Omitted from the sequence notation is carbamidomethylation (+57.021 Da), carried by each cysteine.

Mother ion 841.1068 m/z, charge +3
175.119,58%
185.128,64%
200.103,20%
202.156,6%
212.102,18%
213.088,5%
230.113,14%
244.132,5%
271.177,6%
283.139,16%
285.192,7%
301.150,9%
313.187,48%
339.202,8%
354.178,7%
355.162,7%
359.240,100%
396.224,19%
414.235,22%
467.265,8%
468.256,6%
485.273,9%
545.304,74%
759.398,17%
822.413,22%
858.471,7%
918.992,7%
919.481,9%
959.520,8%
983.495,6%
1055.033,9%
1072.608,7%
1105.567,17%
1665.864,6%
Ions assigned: y1 (175.12); y3 (359.24); y5 (545.30); y7 (759.40); y8 (858.47); y9 (959.52); y10 (1072.61); y17^2 (918.99); y18^2 (983.50); b2 (185.13); b3 (313.19); b4 (414.24); b5 (485.27); b8 (822.41); y2-NH3 (271.18); b4-H2O (396.22); b5-H2O (467.27); a3 (285.19); internal AQ (200.10); internal QT-H2O (212.10); internal QT (230.11); internal AQT-H2O (283.14); internal AQT (301.15)
Peptide matches:
#1 LAQTAAEHGVEADRLTVVDADALR [99%]
Modifications: none
Monoisotopic mass: 2520.2932 Da
Precursor mass error: +2.1 ppm
Explained intensity: 87%
Cleavages seen: 14 of 23
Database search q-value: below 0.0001
Order not fixed by the main ion series: L1-A2, G9-R14, V18-D19, A20-D21, A22-L23

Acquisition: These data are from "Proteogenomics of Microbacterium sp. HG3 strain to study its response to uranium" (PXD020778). Sample species: Microbacterium sp. Sample details: strain: HG3. The digest was prepared with trypsin. Analysis was carried out on Q Exactive HF.